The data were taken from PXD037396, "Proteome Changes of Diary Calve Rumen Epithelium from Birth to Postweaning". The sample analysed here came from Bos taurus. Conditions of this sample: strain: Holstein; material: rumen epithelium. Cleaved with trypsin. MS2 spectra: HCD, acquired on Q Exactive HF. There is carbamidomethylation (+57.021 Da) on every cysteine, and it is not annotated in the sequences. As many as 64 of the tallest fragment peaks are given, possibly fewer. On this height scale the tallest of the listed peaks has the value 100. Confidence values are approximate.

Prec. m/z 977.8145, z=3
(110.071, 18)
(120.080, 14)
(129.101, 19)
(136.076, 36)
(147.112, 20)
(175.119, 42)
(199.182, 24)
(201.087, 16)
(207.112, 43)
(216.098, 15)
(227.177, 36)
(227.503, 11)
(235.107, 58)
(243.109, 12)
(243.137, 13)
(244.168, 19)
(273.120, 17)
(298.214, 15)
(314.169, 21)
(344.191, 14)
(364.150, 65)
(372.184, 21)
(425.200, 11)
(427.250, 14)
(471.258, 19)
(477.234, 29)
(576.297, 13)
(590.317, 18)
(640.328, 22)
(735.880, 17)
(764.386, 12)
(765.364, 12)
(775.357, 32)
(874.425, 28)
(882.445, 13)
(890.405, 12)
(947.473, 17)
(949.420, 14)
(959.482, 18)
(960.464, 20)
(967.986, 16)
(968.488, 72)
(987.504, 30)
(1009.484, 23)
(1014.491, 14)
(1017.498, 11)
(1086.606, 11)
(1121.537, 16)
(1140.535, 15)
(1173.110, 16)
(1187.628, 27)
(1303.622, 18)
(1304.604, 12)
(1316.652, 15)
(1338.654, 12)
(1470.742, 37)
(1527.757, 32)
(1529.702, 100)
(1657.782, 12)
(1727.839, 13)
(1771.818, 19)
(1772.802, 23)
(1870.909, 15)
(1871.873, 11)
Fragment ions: 1529.702 = y12; 364.150 = b3; 235.107 = b2; 207.112 = a2; 136.076 = Y immonium; 477.234 = b4; 640.328 = y5; 372.184 = int. VSQG; 314.169 = int. AEL; 147.112 = y1; 1771.818 = y14; 129.101 = y1-H2O; 1303.622 = y10; 590.317 = b5; 273.120 = int. SQG; 1121.537 = y19^2; 1140.535 = y9; 882.445 = y7; 1657.782 = y13; 765.364 = y12^2; 425.200 = y3
Peptide candidates:
- YAELLVSQGVVNQPEYEEEISKYDK selected as M+1 (0.80)
- YAELLVSQGVVN(deam)QPEYEEEISKYDK (0.10)
The 1 Da shift has two readings: isotope or deamidation.
Neutral mass: 2930.422 Da (M+1 peak)